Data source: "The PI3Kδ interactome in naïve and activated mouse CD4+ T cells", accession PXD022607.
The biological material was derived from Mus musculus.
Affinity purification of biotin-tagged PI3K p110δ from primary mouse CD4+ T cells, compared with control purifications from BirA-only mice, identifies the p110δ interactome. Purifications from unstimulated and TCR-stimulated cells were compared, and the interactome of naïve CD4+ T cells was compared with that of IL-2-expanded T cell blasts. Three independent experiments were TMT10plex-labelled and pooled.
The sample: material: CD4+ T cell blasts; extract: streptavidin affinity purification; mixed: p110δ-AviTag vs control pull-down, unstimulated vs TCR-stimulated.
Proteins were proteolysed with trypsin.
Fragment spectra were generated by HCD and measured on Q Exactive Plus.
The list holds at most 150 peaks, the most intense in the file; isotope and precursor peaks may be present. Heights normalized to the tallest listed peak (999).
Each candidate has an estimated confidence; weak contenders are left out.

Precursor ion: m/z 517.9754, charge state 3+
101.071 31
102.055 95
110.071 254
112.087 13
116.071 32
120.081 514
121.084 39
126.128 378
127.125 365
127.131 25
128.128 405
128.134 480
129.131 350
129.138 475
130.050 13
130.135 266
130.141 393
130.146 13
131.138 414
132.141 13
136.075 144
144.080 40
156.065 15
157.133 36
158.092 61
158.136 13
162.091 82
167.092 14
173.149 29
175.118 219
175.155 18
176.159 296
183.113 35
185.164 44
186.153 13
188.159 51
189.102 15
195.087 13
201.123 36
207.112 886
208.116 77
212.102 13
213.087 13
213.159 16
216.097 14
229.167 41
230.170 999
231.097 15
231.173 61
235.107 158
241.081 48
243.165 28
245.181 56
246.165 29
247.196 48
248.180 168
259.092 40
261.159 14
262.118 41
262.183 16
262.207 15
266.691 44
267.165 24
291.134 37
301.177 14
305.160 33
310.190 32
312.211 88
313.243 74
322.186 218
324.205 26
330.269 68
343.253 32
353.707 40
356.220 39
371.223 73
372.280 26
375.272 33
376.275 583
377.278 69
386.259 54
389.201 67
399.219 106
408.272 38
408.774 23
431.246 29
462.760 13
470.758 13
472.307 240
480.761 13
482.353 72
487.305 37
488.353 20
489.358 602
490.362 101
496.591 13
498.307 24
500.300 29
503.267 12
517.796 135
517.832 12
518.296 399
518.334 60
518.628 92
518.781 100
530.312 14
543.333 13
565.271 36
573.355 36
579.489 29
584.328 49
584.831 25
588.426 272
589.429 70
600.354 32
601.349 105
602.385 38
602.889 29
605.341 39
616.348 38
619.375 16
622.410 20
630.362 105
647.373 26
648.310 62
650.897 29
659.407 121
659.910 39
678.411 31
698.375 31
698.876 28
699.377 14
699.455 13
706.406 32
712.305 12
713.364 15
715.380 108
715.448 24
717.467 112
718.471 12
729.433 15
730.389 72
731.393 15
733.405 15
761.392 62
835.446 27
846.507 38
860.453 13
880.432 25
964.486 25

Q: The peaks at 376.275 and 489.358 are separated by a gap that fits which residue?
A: Observed difference: 113.083. Matching residue: leucine or isoleucine (L/I). Residue mass: 113.084.

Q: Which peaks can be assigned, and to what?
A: 376.28 -> y1 | 489.36 -> y2 | 245.18 -> y2²⁺ | 588.43 -> y3 | 717.47 -> y4 | 846.51 -> y5 | 602.39 -> y6²⁺ | 659.41 -> y7²⁺ | 235.11 -> b2 | 706.41 -> b4 | 353.71 -> b4²⁺ | 835.45 -> b5 | 964.49 -> b6 | 699.46 -> y4-H2O | 650.90 -> y7-NH3²⁺ | 207.11 -> a2 | 678.41 -> a4 | 601.35 -> int. NK[+229.1629]E | 616.35 -> int. K[+229.1629]EE | 619.38 -> int. FNK[+229.1629] | 730.39 -> int. NK[+229.1629]EE | 102.06 -> E immonium | 120.08 -> F immonium | 230.17 -> tag ion | 126.13 -> reporter | 127.13 -> reporter | 127.13 -> reporter | 128.13 -> reporter | 128.13 -> reporter | 129.13 -> reporter | 129.14 -> reporter | 130.14 -> reporter | 130.14 -> reporter | 130.15 -> reporter | 131.14 -> reporter | 121.08 -> F immonium+i | 132.14 -> reporter+i | 208.12 -> a2+i | 231.17 -> tag ion+i | 377.28 -> y1+i | 490.36 -> y2+i | 589.43 -> y3+i | 602.89 -> y6²⁺+i | 659.91 -> y7²⁺+i | 718.47 -> y4+i | 731.39 -> int. NK[+229.1629]EE+i

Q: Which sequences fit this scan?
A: SFNK[+229.1629]EEVLK[+229.1629] (99%)

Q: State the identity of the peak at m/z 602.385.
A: m/z 602.385: y6²⁺, the last 6 residues (KEEVLK), charge 2+.

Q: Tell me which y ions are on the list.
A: y1, y2, y3, y4, y5, y6 and y7.

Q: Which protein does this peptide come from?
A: T-cell-specific guanine nucleotide triphosphate-binding protein 1 (Tgtp1, Q62293), residues 186 to 194.

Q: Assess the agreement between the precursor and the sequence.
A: Error in ppm: -1.9 (calculated m/z 517.9764).